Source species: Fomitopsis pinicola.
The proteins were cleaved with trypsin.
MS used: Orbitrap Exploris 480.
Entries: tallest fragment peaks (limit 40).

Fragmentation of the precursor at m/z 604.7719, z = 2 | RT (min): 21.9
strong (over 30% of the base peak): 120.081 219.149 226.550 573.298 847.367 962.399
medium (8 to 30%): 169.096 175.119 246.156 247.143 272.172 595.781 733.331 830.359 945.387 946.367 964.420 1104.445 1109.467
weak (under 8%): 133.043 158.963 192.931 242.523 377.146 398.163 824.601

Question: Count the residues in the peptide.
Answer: It has 10 residues.

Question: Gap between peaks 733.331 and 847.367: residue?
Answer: The gap amounts to 114.036; the matching residue is asparagine (N) at residue mass 114.043.

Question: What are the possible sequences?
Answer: VFDNC(cam)PTEAR
How sure: 99%

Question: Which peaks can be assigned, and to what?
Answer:
y1 175.119
y2 246.156
y5 573.298
y6 733.331
y7 847.367
y8 962.399
y9 1109.467
b2 247.143
b8-NH3 946.367
a2 219.149
FDN internal 377.146
imm F 120.081
imm C(cam) 133.043

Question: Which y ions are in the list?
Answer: y1, y2, y5, y6, y7, y8 and y9.

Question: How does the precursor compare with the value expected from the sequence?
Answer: Referenced to the computed m/z of 604.7719, the error is +0.1 ppm.